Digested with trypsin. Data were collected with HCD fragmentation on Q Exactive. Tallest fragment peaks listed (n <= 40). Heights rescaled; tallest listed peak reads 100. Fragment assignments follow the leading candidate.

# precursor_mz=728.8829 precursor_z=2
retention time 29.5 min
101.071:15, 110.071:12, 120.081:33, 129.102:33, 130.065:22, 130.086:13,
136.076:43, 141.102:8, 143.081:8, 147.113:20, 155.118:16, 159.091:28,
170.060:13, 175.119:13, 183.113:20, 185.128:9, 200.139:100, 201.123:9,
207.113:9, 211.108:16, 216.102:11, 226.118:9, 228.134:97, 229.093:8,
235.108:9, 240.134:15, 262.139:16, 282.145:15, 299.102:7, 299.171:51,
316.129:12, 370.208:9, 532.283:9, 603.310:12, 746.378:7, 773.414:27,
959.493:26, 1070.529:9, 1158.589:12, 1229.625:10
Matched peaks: y1 +K at 147.11, y2 +D at 262.14, y5 +NNI at 603.31, y7 +GL at 773.41, y8 +W at 959.49, y10 +AQ at 1158.59, y11 +A at 1229.63, b2 +NL at 228.13, b3 +A at 299.17, b4 +A at 370.21, y1-H2O at 129.10, y1-NH3 at 130.09, y9-NH3 at 1070.53, b2-NH3 at 211.11, b3-NH3 at 282.15, a2 at 200.14, int(AA) at 143.08, int(LA) at 185.13, int(NN) at 229.09, immonium Q at 101.07, immonium W at 159.09
Best hit: NLAAQWGLNNIDK, probability 99%
Molecular formula: C64H101N19O20; Bond coverage: 8 of 12; Precursor neutral mass: 1455.751 Da; Stretches of unproven order: N1-L2, G7-L8, N9-I11